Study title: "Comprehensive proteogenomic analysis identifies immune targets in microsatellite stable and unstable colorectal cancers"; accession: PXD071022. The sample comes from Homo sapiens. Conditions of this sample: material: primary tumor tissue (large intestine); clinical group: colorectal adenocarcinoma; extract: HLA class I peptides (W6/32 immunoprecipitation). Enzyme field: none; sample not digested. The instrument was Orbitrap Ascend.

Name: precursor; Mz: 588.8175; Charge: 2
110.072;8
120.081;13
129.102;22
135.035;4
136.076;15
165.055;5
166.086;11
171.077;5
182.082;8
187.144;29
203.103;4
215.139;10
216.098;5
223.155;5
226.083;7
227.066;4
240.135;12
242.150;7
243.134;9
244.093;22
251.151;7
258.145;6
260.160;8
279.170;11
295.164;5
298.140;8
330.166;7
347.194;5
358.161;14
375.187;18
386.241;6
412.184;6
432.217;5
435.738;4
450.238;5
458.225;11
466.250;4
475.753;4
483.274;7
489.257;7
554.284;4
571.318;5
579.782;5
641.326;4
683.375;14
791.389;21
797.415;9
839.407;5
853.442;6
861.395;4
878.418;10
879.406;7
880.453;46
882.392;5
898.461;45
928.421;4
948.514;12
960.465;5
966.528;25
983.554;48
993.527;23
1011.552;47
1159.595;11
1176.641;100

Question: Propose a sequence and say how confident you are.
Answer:
  KEKPAENTLF - confident, 99%

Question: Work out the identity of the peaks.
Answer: imm F 120.081 | y1 166.086 | b2-H2O 240.135 | b2 258.145 | y2 279.170 | internal PAE 298.140 | b3 386.241 | internal PAEN 412.184 | internal ENTL 458.225 | b6 683.375 | y7 791.389 | b7 797.415 | b8-H2O 880.453 | b8 898.461 | a9 983.554 | b9-H2O 993.527 | b9 1011.552

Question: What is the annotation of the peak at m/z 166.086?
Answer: mz=166.086; ion=y1; description=the last residue (F), charge 1+

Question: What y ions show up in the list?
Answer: y1, y2 and y7.

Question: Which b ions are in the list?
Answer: b2, b3, b6, b7, b8 and b9.